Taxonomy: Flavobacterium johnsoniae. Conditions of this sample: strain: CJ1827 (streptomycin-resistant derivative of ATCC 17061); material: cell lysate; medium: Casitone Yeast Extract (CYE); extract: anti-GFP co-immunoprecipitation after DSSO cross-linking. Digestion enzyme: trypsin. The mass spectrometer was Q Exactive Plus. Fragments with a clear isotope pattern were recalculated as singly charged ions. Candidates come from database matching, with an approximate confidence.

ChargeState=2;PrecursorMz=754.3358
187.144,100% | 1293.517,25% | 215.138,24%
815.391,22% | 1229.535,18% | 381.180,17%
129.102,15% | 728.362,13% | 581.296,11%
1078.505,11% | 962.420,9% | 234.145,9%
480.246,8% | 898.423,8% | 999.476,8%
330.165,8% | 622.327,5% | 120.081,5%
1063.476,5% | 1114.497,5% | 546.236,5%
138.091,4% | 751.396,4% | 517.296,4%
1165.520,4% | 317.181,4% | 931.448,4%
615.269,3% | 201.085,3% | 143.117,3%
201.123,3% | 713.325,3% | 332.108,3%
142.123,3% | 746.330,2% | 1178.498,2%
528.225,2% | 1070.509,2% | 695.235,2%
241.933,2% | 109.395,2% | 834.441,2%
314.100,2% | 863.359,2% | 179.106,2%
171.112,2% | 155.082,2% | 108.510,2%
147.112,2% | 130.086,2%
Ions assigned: 120.08 Imm-F | 129.10 y1-H2O | 130.09 y1-NH3 | 147.11 y1 | 187.14 a2 | 201.12 TV internal | 215.14 b2 | 234.15 y2 | 314.10 DDT-H2O internal | 317.18 y3-CH4SO | 330.17 b3 | 332.11 DDT internal | 381.18 y3 | 480.25 y4 | 517.30 y5-CH4SO | 528.23 b5-H2O | 546.24 b5 | 581.30 y5 | 728.36 y6 | 751.40 y7-CH4SO | 815.39 y7 | 962.42 y8 | 999.48 y9-CH4SO | 1063.48 y9 | 1114.50 y10-CH4SO | 1178.50 y10 | 1229.54 y11-CH4SO | 1293.52 y11
Candidate peptides:
#1 TLDDTM[Oxidation]SFTVM[Oxidation]SK - high, 99%
Elemental formula: C62H102N14O25S2; Mass error: -0.8 ppm; Cleavages seen: 11 of 12; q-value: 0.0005; From protein: Predicted metalloprotease, contains C-terminal PDZ domain (SAMN05444388_105107, A0A1M5NS18); Position in protein: 382-394; Order not shown by the fragments: T1-L2